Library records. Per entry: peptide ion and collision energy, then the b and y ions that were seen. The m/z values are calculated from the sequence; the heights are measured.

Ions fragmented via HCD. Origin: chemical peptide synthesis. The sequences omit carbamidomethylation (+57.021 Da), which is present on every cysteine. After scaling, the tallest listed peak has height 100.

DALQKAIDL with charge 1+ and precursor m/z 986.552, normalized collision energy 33
855.457 (11) "b8"
740.430 (26) "b7"
687.404 (6) "y6"
627.346 (100) "b6"
559.345 (27) "y5"
556.309 (15) "b5"
428.214 (26) "b4"
300.155 (62) "b3"
247.129 (3) "y2"
187.071 (30) "b2"

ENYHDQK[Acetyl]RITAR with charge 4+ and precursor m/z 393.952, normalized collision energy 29
665.355 (1) "y10^2"
616.389 (43) "y5"
583.823 (21) "y9^2"
515.294 (57) "y8^2"
481.920 (5) "y11^3"
460.288 (10) "y4"
457.780 (31) "y7^2"
443.906 (21) "y10^3"
393.751 (100) "y6^2"
389.551 (49) "y9^3"
347.204 (21) "y3"
308.698 (11) "y5^2"
246.156 (10) "y2"
244.093 (1) "b2"
175.119 (15) "y1"

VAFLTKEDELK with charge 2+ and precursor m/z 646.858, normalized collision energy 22
1146.604 (17) "b10"
1122.604 (21) "y9"
1033.520 (41) "b9"
975.536 (25) "y8"
904.477 (15) "b8"
862.452 (47) "y7"
789.451 (3) "b7"
761.404 (16) "y6"
660.408 (4) "b6"
633.309 (14) "y5"
597.324 (37) "y10^2"
561.806 (100) "y9^2"
532.313 (4) "b5"
504.266 (3) "y4"
488.271 (12) "y8^2"
431.265 (4) "b4"
389.239 (9) "y3"
318.181 (32) "b3"
260.197 (50) "y2"
171.113 (17) "b2"
147.113 (20) "y1"

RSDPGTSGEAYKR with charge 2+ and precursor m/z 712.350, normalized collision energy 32
1267.591 (4) "y12"
1249.581 (10) "b12"
1065.532 (83) "y10"
958.422 (3) "b10"
887.385 (6) "b9"
537.314 (6) "y4"
533.270 (3) "y10^2"
359.167 (100) "b3"
303.214 (2) "y2"
244.140 (3) "b2"
175.119 (18) "y1"

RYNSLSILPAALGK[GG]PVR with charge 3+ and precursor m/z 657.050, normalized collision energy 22
1299.742 (1) "b12"
1186.658 (7) "b11"
1135.695 (1) "y10"
1115.621 (3) "b10"
1022.611 (62) "y9"
947.531 (64) "b8"
925.558 (7) "y8"
898.015 (2) "b16^2"
854.521 (12) "y7"
834.447 (47) "b7"
799.954 (5) "b14^2"
783.484 (17) "y6"
721.363 (10) "b6"
678.885 (2) "b13^2"
670.399 (54) "y5"
650.375 (9) "b12^2"
634.331 (3) "b5"
613.378 (7) "y4"
593.833 (26) "b11^2"
568.351 (10) "y10^2"
558.314 (15) "b10^2"
522.795 (8) "b9^2"
511.809 (100) "y9^2"
474.269 (21) "b8^2"
427.764 (5) "y7^2"
417.727 (8) "b7^2"
392.245 (5) "y6^2"
371.240 (15) "y3"
361.185 (2) "b6^2"
335.703 (3) "y5^2"
175.119 (3) "y1"

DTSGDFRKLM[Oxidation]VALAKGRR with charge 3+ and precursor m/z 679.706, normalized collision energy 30
931.999 (33) "b17^2"
771.495 (11) "y7"
700.458 (22) "y6"
587.374 (33) "y5"
516.336 (22) "y4"
388.242 (22) "y3"
217.082 (22) "b2"
175.119 (100) "y1"

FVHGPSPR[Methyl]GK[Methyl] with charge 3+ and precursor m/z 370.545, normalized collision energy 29
726.426 (33) "y7"
669.404 (24) "y6"
572.352 (11) "y5"
485.319 (9) "y4"
481.780 (3) "y9^2"
432.246 (64) "y8^2"
384.203 (7) "b3"
363.716 (100) "y7^2"
361.685 (2) "b7^2"
335.206 (17) "y6^2"
286.679 (2) "y5^2"
247.144 (3) "b2"
243.163 (2) "y4^2"
218.150 (2) "y2"

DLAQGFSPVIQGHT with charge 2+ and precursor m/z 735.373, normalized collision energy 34
1170.590 (1) "y11"
1042.532 (25) "y10"
985.510 (8) "y9"
838.442 (27) "y8"
751.410 (41) "y7"
654.357 (4) "y6"
555.289 (27) "y5"
485.235 (8) "b5"
442.204 (36) "y4"
428.214 (4) "b4"
419.725 (2) "y8^2"
376.208 (11) "y7^2"
314.146 (28) "y3"
300.155 (34) "b3"
257.124 (34) "y2"
229.118 (100) "b2"
120.066 (1) "y1"

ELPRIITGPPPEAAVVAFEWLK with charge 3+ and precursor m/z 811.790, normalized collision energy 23
1456.783 (13) "y13"
1442.800 (8) "b14"
1371.763 (2) "b13"
1359.731 (22) "y12"
1300.726 (2) "b12"
1262.678 (4) "y11"
1144.128 (3) "b21^2"
1133.635 (11) "y10"
1096.117 (16) "y20^2"
1074.631 (3) "b10"
1062.598 (17) "y9"
994.546 (5) "b19^2"
991.561 (53) "y8"
977.578 (16) "b9"
930.025 (7) "b18^2"
892.493 (56) "y7"
880.525 (41) "b8"
856.491 (15) "b17^2"
823.504 (15) "b7"
820.972 (19) "b16^2"
805.932 (11) "y15^2"
793.424 (45) "y6"
777.422 (36) "y14^2"
771.438 (49) "b15^2"
728.895 (38) "y13^2"
722.387 (63) "y5"
721.904 (100) "b14^2"
686.385 (34) "b13^2"
680.369 (5) "y12^2"
650.867 (18) "b12^2"
609.372 (2) "b5"
586.345 (5) "b11^2"
575.319 (7) "y4"
567.321 (1) "y10^2"
537.819 (19) "b10^2"
496.288 (8) "b4"
489.293 (26) "b9^2"
446.750 (1) "y7^2"
446.276 (8) "y3"
440.766 (6) "b8^2"
412.255 (2) "b7^2"
340.187 (1) "b3"
260.197 (4) "y2"
243.134 (11) "b2"
147.113 (9) "y1"

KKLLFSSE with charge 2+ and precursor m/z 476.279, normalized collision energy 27
823.456 (15) "y7"
804.498 (28) "b7"
717.466 (40) "b6"
695.361 (5) "y6"
630.434 (39) "b5"
582.277 (8) "y5"
483.365 (30) "b4"
469.193 (23) "y4"
402.753 (13) "b7^2"
370.281 (19) "b3"
359.237 (3) "b6^2"
322.124 (33) "y3"
315.721 (2) "b5^2"
257.197 (15) "b2"
235.092 (100) "y2"
148.060 (89) "y1"

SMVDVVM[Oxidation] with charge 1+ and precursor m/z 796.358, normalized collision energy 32
631.312 (3) "b6"
578.285 (2) "y5"
532.244 (36) "b5"
479.217 (3) "y4"
433.175 (100) "b4"
364.190 (8) "y3"
318.148 (21) "b3"
265.122 (95) "y2"
219.080 (65) "b2"
166.053 (55) "y1"

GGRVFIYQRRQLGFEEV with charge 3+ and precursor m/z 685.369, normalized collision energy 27
892.478 (100) "y14^2"
842.944 (100) "y13^2"
769.410 (29) "y12^2"
712.868 (29) "y11^2"
681.381 (29) "b11^2"
631.336 (29) "y10^2"
617.352 (29) "b10^2"
539.301 (29) "b9^2"
271.151 (57) "b3"
247.129 (29) "y2"
118.086 (71) "y1"

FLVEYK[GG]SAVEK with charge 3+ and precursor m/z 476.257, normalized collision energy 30
1166.605 (2) "y9"
1067.537 (20) "y8"
938.494 (42) "y7"
775.431 (23) "y6"
652.334 (4) "b5"
640.348 (4) "y10^2"
583.806 (30) "y9^2"
533.293 (100) "y5"
526.774 (29) "b8^2"
489.271 (9) "b4"
469.751 (45) "y7^2"
446.261 (22) "y4"
388.219 (6) "y6^2"
375.224 (20) "y3"
360.228 (8) "b3"
276.155 (31) "y2"
261.160 (76) "b2"
147.113 (27) "y1"

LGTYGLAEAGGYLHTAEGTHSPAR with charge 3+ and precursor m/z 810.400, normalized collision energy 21
1163.555 (1) "y11"
1158.554 (5) "y23^2"
1130.043 (3) "y22^2"
1079.519 (16) "y21^2"
1043.995 (1) "b21^2"
1026.496 (3) "y10"
1000.479 (1) "b20^2"
997.988 (60) "y20^2"
969.477 (24) "y19^2"
933.468 (3) "b10"
925.449 (3) "y9"
912.935 (100) "y18^2"
877.416 (66) "y17^2"
876.446 (9) "b9"
854.411 (3) "y8"
852.915 (2) "b17^2"
812.895 (60) "y16^2"
805.409 (47) "b8"
788.394 (5) "b16^2"
777.376 (64) "y15^2"
752.875 (2) "b15^2"
748.866 (16) "y14^2"
725.369 (4) "y7"
720.355 (28) "y13^2"
702.351 (2) "b14^2"
676.366 (11) "b7"
668.347 (1) "y6"
638.823 (4) "y12^2"
605.329 (16) "b6"
582.281 (7) "y11^2"
567.300 (2) "y5"
513.752 (2) "y10^2"
492.245 (10) "b5"
435.224 (8) "b4"
430.241 (3) "y4"
363.188 (2) "y7^2"
343.209 (3) "y3"
272.160 (14) "b3"
175.119 (1) "y1"
171.113 (5) "b2"